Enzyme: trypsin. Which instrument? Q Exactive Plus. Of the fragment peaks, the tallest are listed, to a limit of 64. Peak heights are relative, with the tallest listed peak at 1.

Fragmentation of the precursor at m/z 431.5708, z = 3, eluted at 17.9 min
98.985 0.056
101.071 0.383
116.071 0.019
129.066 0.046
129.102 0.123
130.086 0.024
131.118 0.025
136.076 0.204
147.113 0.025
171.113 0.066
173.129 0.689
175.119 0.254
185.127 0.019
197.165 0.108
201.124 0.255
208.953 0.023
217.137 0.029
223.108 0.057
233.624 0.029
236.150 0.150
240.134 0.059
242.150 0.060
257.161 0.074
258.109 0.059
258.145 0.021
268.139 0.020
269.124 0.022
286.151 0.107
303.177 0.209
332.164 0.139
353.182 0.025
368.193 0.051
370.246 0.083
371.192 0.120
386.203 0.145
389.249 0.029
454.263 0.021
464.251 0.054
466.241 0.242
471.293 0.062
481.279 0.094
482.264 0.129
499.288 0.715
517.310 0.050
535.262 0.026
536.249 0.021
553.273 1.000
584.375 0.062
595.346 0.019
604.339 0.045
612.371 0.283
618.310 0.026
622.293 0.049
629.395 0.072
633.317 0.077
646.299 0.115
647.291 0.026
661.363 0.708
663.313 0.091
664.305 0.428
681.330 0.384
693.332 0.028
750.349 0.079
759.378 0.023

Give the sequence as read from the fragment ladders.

For precursor m/z 431.5708 and charge 3+: neutral mass 1291.691 Da.

We read the y series from the C-terminus, starting from water plus a proton (19.018):
y1 175.119: +156.101 = R
y2 303.177: +128.058 = Q
y3 466.241: +163.064 = Y
y4 553.273: +87.032 = S
y5 681.330: +128.057 = Q
Last y -> MH+ (whole peptide): 611.37 = an open gap

The b series is read from the N-terminus and starts from a proton (1.007):
b2 257.161: +256.154 = a gap that could be K + Q
b3 386.203: +129.042 = E
b4 499.288: +113.085 = L/I
b5 612.371: +113.083 = L/I

These steps get as far as [gap 256.154]ELLQSYQR, leaving the gaps open. Each L may be isoleucine.

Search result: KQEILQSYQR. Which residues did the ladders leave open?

- KQ: calculated 256.154, observed 256.154
Whole peptide: calculated 1291.688 Da, measured 1291.691.

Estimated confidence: 99%
Peak assignments:
| m/z | ion |
|---|---|
| 553.27 | y4 |
| 499.29 | b4 |
| 664.31 | y5-NH3 |
| 681.33 | y5 |
| 101.07 | imm(Q) |
| 612.37 | b5 |
| 175.12 | y1 |
| 466.24 | y3 |
| 303.18 | y2 |
| 136.08 | imm(Y) |
| 386.20 | b3 |
| 332.16 | y5-H2O²⁺ |
| 482.26 | b4-NH3 |
| 371.19 | QEI internal |
| 286.15 | y2-NH3 |
| 481.28 | b4-H2O |
| 257.16 | b2 |
| 584.38 | a5 |
| 471.29 | a4 |
| 242.15 | LQ internal |
| 240.13 | b2-NH3 |
| 258.11 | QE internal |
| 368.19 | b3-H2O |
| 233.62 | y3²⁺ |
| 535.26 | y4-H2O |
| 353.18 | QEI-H2O internal |
| 536.25 | y4-NH3 |
| 595.35 | b5-NH3 |